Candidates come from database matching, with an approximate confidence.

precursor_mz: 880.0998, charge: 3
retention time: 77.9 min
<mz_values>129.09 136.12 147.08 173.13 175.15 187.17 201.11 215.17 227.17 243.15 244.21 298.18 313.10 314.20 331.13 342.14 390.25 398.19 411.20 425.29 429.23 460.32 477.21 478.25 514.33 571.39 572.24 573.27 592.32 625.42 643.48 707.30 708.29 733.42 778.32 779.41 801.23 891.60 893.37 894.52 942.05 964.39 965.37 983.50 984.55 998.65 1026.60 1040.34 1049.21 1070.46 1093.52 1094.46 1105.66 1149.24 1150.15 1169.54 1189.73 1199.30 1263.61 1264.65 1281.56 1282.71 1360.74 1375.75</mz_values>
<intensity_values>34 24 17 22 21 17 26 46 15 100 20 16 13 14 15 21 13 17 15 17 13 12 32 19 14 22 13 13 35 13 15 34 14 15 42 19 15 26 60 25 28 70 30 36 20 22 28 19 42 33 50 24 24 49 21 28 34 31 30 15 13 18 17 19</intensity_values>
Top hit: LEVSLTLTNKFEGLEADADDSNTR [high, 99%]
Molecular formula: C111H180N30O44; Calculated mass: 2637.2770 Da; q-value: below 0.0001; Species: Homo sapiens; Precursor neutral mass: 2637.278 Da; Stretches of unproven order: L1-E2, N9-E12, G13-L14, N22-T23
Peak annotations:
| m/z | ion |
|---|---|
| 243.15 | b2 |
| 964.39 | y9 |
| 893.37 | y8 |
| 1093.52 | y10 |
| 1149.24 | y21++ |
| 215.17 | a2 |
| 1049.21 | y19++ |
| 778.32 | y7 |
| 592.32 | y5 |
| 1189.73 | y22-H2O++ |
| 707.30 | y6 |
| 477.21 | y4 |
| 965.37 | y9 isotope |
| 942.05 | y17++ |
| 891.60 | y16++ |
| 894.52 | y8 isotope |
| 1105.66 | y20++ |
| 1094.46 | y10 isotope |
| 998.65 | y18++ |
| 342.14 | b3 |
| 175.15 | y1 |
| 779.41 | y7 isotope |
| 1375.75 | b12 |
| 643.48 | b6 |
| 411.20 | b4-H2O |
| 314.20 | a3 |
| 514.33 | a5 |
| 708.29 | y6 isotope |
| 625.42 | b6-H2O |
| 429.23 | b4 |
| 390.25 | y3 |
| 460.32 | y4-NH3 |

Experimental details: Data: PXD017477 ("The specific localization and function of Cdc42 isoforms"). The material is from Homo sapiens. GFP-Trap pull-down from transfected HEK cell lysates, on-bead trypsin/LysC digestion, C18 StageTip desalting; nanoLC C18 50 cm, 100 min gradient, Orbitrap Fusion with HCD and ion-trap MS/MS; Sequest HT/Proteome Discoverer search results (.msf). The sample: strain: HEK; material: cell lysate; extract: GFP-Trap immunoprecipitation, on-bead trypsin/LysC digest; time: 2 days after transfection. enzyme=trypsin. Fragmentation was carried out by HCD, with Orbitrap Fusion as the instrument. The fragment scans are low resolution (about ±0.5 m/z).